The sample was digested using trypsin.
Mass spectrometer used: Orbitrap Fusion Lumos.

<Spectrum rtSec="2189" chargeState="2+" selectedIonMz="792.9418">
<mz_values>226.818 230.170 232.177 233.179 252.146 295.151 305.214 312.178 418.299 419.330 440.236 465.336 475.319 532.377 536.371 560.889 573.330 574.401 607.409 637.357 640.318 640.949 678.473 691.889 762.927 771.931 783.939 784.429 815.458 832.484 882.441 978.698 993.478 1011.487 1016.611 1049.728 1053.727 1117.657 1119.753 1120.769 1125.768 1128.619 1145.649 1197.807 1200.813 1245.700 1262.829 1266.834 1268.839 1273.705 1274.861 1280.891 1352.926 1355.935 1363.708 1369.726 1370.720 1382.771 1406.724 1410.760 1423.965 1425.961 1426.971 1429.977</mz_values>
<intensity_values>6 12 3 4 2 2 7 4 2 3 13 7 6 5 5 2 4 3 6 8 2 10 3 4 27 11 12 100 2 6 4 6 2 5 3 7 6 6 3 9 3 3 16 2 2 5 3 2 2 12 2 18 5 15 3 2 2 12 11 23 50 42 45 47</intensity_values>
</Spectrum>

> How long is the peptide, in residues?
10 amino acid residues.

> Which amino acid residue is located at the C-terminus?
R = arginine.

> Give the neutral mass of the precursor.
The value is 1583.869 Da, the product of (m/z − 1.00728) and 2.

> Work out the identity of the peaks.
312.178 → y2 +HR
440.236 → y3 +Q
640.318 → y5 +AE
882.441 → y7 +EI
1011.487 → y8 +E
418.299 → b1 +[TMTpro]-L
574.401 → b2 +R
832.484 → b4 +EE
1016.611 → b6 +IA
1145.649 → b7 +E
573.330 → b7^2+
1273.705 → b8 +Q
637.357 → b8^2+
1410.760 → b9 +H
295.151 → y2-NH3
993.478 → y8-H2O
815.458 → b4-NH3
1128.619 → b7-NH3
1117.657 → a7
1382.771 → a9
783.939 → parent-H2O^2+
784.429 → parent-NH3^2+
305.214 → cleaved tag

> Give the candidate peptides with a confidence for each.
[TMTpro]-LREEIAEQHR (very strong)

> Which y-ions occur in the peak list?
y2, y3, y5, y7 and y8.

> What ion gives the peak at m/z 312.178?
m/z 312.178 is identified as y2, representing the last 2 residues (HR), charge 1+.

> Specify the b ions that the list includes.
b1, b2, b4, b6, b7, b8 and b9.

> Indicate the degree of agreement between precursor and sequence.
Compared with the calculated m/z (792.9425), the error amounts to -0.9 ppm.